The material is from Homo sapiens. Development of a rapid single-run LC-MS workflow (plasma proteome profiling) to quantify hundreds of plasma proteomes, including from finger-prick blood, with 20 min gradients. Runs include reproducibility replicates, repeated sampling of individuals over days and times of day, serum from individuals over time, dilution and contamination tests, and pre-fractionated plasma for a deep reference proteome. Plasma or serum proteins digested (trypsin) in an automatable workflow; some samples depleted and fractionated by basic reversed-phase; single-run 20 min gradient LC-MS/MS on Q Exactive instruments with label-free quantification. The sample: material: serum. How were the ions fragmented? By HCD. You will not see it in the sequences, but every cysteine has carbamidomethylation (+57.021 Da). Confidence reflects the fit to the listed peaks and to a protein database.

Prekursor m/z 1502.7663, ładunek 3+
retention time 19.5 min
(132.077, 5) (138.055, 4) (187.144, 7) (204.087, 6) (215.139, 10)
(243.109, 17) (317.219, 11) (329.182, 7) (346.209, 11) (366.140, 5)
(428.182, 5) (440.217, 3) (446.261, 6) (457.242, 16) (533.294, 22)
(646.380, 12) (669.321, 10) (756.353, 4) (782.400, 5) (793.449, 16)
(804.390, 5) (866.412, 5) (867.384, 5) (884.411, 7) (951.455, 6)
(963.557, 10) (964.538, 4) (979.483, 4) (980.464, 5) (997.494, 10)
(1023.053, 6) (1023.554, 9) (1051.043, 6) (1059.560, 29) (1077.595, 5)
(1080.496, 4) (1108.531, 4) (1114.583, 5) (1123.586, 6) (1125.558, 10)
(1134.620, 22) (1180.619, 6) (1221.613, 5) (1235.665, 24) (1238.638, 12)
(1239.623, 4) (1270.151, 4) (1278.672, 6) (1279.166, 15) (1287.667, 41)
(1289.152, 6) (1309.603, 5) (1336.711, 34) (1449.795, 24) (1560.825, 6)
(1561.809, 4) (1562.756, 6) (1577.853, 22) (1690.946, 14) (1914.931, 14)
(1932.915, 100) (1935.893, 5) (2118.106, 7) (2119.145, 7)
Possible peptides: {"(+42.01)-EIPEAQIHEGFQELLRTLNQPDSQLQLTTGNGLFLSEGLK": 0.90}
PTMs: acetylation on the N-terminus | Formula: C199H317N53O66 | Taxon: Homo sapiens | Observed mass: 4505.277 Da
Peak annotations: 187.14 is int TL-CO; 215.14 is int TL; 243.11 is int NQ; 317.22 is y_3; 329.18 is int TLN; 446.26 is y_4; 457.24 is int TLNQ; 533.29 is y_5; 646.38 is y_6; 669.32 is int PDSQLQ; 793.45 is y_7; 963.56 is y_9; 1051.04 is y_20-NH3^2; 1059.56 is y_20^2; 1077.60 is y_10; 1114.58 is y_21-H2O^2; 1123.59 is y_21^2; 1134.62 is y_11; 1180.62 is y_22^2; 1235.67 is y_12; 1278.67 is y_24-H2O^2; 1279.17 is y_24-NH3^2; 1287.67 is y_24^2; 1336.71 is y_13; 1449.80 is y_14; 1560.83 is y_15-NH3; 1577.85 is y_15; 1690.95 is y_16; 2118.11 is y_20